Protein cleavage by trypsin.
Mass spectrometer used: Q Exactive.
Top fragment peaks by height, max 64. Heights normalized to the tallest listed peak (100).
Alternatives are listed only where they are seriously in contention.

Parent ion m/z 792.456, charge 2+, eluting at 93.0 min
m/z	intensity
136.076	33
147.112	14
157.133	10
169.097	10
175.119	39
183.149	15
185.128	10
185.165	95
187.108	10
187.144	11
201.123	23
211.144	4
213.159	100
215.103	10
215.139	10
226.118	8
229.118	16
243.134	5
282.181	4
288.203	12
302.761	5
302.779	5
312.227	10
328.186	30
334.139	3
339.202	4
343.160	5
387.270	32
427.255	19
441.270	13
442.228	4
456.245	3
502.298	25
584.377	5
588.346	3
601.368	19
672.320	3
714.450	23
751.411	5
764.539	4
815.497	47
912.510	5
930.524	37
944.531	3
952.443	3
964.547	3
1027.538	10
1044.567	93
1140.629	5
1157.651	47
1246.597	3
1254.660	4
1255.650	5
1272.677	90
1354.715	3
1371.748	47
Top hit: VLVDLNDTLVDVLR
Confidence: firm
Elemental formula: C70H122N18O23 | Monoisotopic mass: 1582.8930 Da | Matched intensity: 84% | Backbone bonds with an ion: 12 of 13 | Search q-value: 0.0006 | Order taken from the database: V1-L2
Assignments: b2 (213.159) | a2 (185.165) | y9 (1044.567) | y11 (1272.677) | y7 (815.497) | y10 (1157.651) | y12 (1371.748) | y1 (175.119) | y8 (930.524) | y3 (387.270) | int LVD (328.186) | y4 (502.298) | int DL-CO (201.123) | y6 (714.450) | y5 (601.368) | b4 (427.255) | int DL (229.118) | int LVDL (441.270) | y2 (288.203) | int TL-CO (187.144) | b3 (312.227) | int VD-CO (187.108) | y9-NH3 (1027.538) | int VD (215.103) | int TL (215.139) | y11-NH3 (1255.650) | y8-H2O (912.510) | y10-NH3 (1140.629) | int DLN (343.160) | int VDLN (442.228) | y11-H2O (1254.660) | y12-NH3 (1354.715)